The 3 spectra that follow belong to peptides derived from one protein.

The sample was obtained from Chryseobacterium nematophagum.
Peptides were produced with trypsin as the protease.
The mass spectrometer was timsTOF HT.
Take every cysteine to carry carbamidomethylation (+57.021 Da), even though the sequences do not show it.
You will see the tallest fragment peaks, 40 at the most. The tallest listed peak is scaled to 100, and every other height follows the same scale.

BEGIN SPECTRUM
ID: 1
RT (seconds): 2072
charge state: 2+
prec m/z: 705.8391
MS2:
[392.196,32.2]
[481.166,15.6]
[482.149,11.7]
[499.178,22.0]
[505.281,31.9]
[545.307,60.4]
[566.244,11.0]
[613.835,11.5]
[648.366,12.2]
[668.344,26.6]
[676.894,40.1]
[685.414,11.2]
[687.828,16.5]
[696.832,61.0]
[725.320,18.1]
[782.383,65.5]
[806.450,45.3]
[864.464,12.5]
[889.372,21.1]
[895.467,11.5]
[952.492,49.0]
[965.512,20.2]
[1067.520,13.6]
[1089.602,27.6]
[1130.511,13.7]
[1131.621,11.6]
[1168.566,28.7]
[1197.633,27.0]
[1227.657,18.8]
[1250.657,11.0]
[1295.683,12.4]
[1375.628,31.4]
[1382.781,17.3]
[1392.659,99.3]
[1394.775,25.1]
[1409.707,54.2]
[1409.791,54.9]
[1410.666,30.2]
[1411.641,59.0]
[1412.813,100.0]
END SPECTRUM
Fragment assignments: 392.196 is y3 +MNK; 505.281 is y4 +L; 668.344 is y5 +Y; 782.383 is y6 +N; 895.467 is y7 +I; 952.492 is y8 +G; 1067.520 is y9 +D; 1168.566 is y10 +T; 499.178 is b5-NH3; 725.320 is b7-H2O; 889.372 is b8-NH3; 696.832 is precursor-H2O++; 1410.666 is precursor
ID: QNTDGINYLMNK
Assignment confidence: 0.99

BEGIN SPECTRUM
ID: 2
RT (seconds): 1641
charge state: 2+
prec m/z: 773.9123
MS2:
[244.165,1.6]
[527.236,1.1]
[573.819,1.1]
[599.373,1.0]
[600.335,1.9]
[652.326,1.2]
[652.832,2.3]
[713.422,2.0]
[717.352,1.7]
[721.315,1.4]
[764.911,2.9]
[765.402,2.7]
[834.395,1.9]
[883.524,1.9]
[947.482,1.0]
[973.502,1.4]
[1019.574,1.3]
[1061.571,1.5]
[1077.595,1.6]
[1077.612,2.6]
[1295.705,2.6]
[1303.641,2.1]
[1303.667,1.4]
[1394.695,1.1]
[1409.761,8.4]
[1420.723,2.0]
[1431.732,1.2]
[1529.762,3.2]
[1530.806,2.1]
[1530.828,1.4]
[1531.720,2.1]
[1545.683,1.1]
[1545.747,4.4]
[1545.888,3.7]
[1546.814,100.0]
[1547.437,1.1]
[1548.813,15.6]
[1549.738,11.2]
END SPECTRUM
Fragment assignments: 244.165 is y2 +PK; 600.335 is y5 +INE; 713.422 is y6 +I; 883.524 is y8 +GI; 1077.612 is y10 +GH; 1295.705 is y12 +FA; 1409.761 is y13 +N; 527.236 is b5; 721.315 is b7 +HG; 834.395 is b8 +I; 947.482 is b9 +I; 1303.667 is b12 +INE; 652.326 is b12++; 764.911 is precursor-H2O++; 765.402 is precursor-NH3++; 1546.814 is precursor
ID: HNFAGHGIIINEPK
Assignment confidence: 0.99

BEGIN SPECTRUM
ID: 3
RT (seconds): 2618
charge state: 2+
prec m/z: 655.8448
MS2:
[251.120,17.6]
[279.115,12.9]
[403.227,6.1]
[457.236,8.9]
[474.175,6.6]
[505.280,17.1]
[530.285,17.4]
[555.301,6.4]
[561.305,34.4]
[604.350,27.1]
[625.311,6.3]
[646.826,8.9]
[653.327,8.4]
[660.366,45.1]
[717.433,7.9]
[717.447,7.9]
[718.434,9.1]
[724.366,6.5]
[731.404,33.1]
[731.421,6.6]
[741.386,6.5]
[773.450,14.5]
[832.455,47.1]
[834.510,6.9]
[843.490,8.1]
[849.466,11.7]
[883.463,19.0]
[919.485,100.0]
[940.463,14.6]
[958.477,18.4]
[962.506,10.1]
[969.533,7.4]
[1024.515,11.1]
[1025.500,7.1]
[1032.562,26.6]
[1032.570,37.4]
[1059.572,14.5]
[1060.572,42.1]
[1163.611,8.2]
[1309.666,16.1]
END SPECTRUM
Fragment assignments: 403.227 is y3 +VER; 561.305 is y5 +SA; 660.366 is y6 +V; 731.404 is y7 +A; 832.455 is y8 +T; 919.485 is y9 +S; 1032.570 is y10 +L; 1163.611 is y11 +M; 279.115 is b2 +FM; 457.236 is y4-NH3; 251.120 is a2
ID: FMLSTAVSAVER
Assignment confidence: 0.99
Another precursor seems to contribute: YSPNMIVMNLK, charge 2, m/z 655.34; its peaks: 505.280 is y4; 604.350 is y5; 717.433 is y6; 1059.572 is y9

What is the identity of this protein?
Dihydrolipoyl dehydrogenase (lpdA, A0A3M7TIV1).

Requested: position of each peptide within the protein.
HNFAGHGIIINEPK (65-78), QNTDGINYLMNK (94-105), FMLSTAVSAVER (232-243).

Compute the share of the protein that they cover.
38/467 residues (8%).